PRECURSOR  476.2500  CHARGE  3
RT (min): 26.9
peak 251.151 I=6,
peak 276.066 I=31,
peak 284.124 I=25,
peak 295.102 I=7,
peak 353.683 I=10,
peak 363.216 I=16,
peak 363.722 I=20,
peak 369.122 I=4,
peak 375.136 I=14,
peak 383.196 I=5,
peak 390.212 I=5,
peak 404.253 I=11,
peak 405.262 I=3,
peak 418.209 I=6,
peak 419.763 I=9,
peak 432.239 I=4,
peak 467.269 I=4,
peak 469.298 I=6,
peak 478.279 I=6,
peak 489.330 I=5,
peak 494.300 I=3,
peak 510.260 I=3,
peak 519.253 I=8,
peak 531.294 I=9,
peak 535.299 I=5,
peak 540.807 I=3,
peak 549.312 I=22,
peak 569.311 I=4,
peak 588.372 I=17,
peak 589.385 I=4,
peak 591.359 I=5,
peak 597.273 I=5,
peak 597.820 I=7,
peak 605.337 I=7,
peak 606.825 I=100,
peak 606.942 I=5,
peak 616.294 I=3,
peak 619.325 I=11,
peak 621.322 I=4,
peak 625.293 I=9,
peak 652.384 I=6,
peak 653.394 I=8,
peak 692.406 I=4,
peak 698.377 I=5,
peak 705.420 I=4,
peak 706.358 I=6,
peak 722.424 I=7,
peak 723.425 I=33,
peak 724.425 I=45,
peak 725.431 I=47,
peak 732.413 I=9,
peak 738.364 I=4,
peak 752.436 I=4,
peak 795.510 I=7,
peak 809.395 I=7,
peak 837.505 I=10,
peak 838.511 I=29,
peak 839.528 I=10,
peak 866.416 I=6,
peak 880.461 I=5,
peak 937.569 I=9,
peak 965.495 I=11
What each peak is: 404.253: y4, 588.372: y6 +LA, 725.431: y7 +H, 363.216: y7²⁺, 838.511: y8 +L, 419.763: y8²⁺, 937.569: y9 +V, 469.298: y9²⁺, 549.312: y10²⁺ +C[Carbamidomethyl], 606.825: y11²⁺ +D, 540.807: y10-NH3²⁺, 597.820: y11-H2O²⁺, 375.136: internal VDC[Carbamidomethyl]
Best match: DVDC[Carbamidomethyl]VLHLAGVTK - 99%
Mods: carbamidomethylation on C4 | Chemical formula: C61H103N17O20S | Error: -0.3 ppm | Cleavages seen: 7 of 12 | From protein: Oxidoreductase, short chain dehydrogenase/reductase family (MXAN_3746, Q1D5Z5) | Taxon: Myxococcus xanthus

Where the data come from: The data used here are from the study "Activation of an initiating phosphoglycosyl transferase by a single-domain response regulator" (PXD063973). The origin of the sample is Myxococcus xanthus DK 1622. Experimental condition: strain: DK1622 background; material: cells. Proteins were subjected to digestion with trypsin. Instrument used: Orbitrap Exploris 480. Fragmentation used: HCD.